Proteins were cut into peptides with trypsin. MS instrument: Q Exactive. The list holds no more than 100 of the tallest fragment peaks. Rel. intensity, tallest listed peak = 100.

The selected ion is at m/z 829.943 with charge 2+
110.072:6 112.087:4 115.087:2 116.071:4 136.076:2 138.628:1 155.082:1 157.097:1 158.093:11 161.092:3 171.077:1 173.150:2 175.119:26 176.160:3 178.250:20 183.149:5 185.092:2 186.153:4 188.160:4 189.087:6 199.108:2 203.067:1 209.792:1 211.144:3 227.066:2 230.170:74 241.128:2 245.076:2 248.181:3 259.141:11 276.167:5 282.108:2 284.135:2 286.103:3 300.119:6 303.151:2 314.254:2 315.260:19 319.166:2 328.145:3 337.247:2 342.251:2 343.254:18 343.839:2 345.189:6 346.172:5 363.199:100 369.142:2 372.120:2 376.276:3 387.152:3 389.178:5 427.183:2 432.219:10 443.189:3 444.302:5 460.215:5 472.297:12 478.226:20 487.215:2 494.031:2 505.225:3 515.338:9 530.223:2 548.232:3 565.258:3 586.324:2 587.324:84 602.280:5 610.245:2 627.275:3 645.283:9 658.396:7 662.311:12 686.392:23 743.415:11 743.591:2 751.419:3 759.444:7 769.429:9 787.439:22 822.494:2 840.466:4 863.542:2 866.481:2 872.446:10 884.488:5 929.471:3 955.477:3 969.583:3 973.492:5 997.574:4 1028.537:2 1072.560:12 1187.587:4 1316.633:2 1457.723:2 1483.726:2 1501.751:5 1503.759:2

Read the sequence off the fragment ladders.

A neutral mass of 1657.871 Da follows from the precursor at m/z 829.943 with charge 2+.

The y series goes from the C-terminus, and its starting value is water plus a proton (19.018):
y1 175.119: +156.101 = R
y2 276.167: +101.048 = T
y3 363.199: +87.032 = S
y4 478.226: +115.027 = D
y5 565.258: +87.032 = S
y6 662.311: +97.053 = P
y8 872.446: +210.135 = a mass that would fit L/I + P
y9 973.492: +101.046 = T
y10 1072.560: +99.068 = V
y11 1187.587: +115.027 = D
y12 1316.633: +129.046 = E
Interval from the last y ion to the full peptide (MH+): 342.25 = L/I with the terminal +229.16

b ions, from the N-terminus, starting at a proton (1.007):
b1 343.254: +342.247 = L/I with the terminal +229.16
b2 472.297: +129.043 = E
b3 587.324: +115.027 = D
b4 686.392: +99.068 = V
b5 787.439: +101.047 = T
b6 884.488: +97.049 = P
b7 997.574: +113.086 = L/I

The matching peptide is (+229.16)-IEDVTPIPSDSTR; 1657.873 Da is its calculated mass. The mass differences alone cannot distinguish L from I.

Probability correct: 0.99
Labelled peaks:
112.087 → immonium R-17
157.097 → int PS-28
158.093 → y1-17
161.092 → int ST-28
171.077 → int ST-18
175.119 → y1
183.149 → int PI-28
185.092 → int PS
189.087 → int ST
199.108 → int TP
203.067 → int SD
211.144 → int PI
227.066 → int ED-18
230.170 → tag ion
245.076 → int ED
259.141 → y2-17
276.167 → y2
282.108 → int PSD-18
300.119 → int PSD
315.260 → a1
343.254 → b1
345.189 → y3-18
346.172 → y3-17
363.199 → y3
387.152 → int PSDS
444.302 → a2
460.215 → y4-18
472.297 → b2
478.226 → y4
548.232 → y5-17
565.258 → y5
587.324 → b3
645.283 → y6-17
658.396 → a4
662.311 → y6
686.392 → b4
759.444 → a5
769.429 → b5-18
787.439 → b5
866.481 → b6-18
872.446 → y8
884.488 → b6
955.477 → y9-18
969.583 → a7
973.492 → y9
997.574 → b7
1072.560 → y10
1187.587 → y11
1316.633 → y12